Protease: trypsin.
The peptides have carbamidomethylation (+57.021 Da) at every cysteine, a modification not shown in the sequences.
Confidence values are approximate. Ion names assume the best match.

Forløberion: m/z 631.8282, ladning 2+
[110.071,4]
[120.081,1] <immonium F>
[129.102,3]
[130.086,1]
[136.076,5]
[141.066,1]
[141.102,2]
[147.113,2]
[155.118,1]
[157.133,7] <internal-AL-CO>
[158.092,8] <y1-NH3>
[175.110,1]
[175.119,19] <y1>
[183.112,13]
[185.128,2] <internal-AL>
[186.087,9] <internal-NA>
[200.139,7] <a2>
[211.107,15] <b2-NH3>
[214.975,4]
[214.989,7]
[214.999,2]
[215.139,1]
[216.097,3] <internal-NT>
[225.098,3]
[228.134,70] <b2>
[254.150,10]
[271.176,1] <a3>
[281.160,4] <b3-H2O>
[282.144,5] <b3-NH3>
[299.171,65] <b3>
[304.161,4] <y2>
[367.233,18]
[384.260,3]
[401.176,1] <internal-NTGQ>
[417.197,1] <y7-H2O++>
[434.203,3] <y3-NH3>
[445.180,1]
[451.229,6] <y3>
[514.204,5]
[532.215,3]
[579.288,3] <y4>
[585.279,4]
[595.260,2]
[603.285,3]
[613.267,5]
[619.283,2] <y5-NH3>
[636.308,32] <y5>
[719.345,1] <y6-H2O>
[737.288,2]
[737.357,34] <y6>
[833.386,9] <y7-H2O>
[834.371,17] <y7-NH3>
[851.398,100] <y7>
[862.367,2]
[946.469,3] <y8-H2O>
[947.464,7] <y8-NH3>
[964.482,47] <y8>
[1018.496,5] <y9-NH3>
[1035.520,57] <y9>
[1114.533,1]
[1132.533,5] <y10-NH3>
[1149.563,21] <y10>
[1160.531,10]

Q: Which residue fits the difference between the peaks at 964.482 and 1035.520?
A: A difference of 71.038 is observed; it matches alanine (A), residue mass 71.037.

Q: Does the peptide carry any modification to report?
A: No, none to report.

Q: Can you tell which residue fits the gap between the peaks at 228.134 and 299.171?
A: Difference 71.037, in line with alanine (A) (residue mass 71.037).

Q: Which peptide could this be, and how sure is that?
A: INALNTGQFER
ID confidence: very high, 99%
Alternatives: nothing close